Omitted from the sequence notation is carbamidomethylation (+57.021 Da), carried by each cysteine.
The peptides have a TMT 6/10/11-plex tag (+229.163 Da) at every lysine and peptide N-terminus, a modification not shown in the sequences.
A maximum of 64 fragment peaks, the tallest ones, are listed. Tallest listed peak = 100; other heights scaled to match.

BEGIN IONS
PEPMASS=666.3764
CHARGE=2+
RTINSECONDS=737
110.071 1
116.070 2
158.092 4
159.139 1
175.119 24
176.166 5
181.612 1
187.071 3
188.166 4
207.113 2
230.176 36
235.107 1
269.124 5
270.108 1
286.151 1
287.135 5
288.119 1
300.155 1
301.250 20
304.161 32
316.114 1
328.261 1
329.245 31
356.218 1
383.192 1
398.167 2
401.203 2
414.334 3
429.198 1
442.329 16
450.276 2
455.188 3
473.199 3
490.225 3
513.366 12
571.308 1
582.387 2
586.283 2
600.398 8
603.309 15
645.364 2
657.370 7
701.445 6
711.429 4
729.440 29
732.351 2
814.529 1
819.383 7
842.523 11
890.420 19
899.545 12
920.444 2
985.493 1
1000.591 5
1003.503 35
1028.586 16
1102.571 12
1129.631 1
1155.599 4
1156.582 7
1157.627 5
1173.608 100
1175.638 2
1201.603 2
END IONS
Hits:
1. VIASELGEER | secure
PTMs: only the fixed ones
Formula: C54[13C]4H99N14[15N]O20
Calculated monoisotopic mass: 1330.7295 Da
Matched intensity: 60%
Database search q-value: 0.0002
Source protein: Malate synthase A (aceB, P08997)
Protein positions: 489-498
Precursor neutral mass: 1330.738 Da
Assignments: 1003.503 y9+ | 304.161 y2+ | 329.245 b1+ | 729.440 b5+ | 175.119 y1+ | 890.420 y8+ | 1028.586 b8+ | 442.329 b2+ | 603.309 y5+ | 899.545 b7+ | 513.366 b3+ | 842.523 b6+ | 600.398 b4+ | 819.383 y7+ | 657.370 parent-H2O++ | 701.445 a5+ | 1157.627 b9+ | 287.135 y2-NH3+ | 1000.591 a8+ | 158.092 y1-NH3+ | 711.429 b5-H2O+ | 473.199 y4-NH3+ | 414.334 a2+ | 490.225 y4+ | 187.071 int GE | 586.283 y5-NH3+ | 732.351 y6+ | 401.203 int IASE | 582.387 b4-H2O+ | 985.493 y9-H2O+ | 316.114 int GEE | 300.155 int ELG | 286.151 y2-H2O+ | 814.529 a6+ | 1129.631 a9+ | 288.119 int ASE | 270.108 int ASE-H2O | 429.198 int ELGE

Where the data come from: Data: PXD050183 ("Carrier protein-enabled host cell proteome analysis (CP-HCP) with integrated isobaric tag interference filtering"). The material is from Escherichia coli. Experimental condition: strain: DH5-alpha; material: cell lysate digest; medium: LB broth. The enzyme used for digestion was trypsin. Fragment spectra were generated by HCD and measured on Orbitrap Fusion.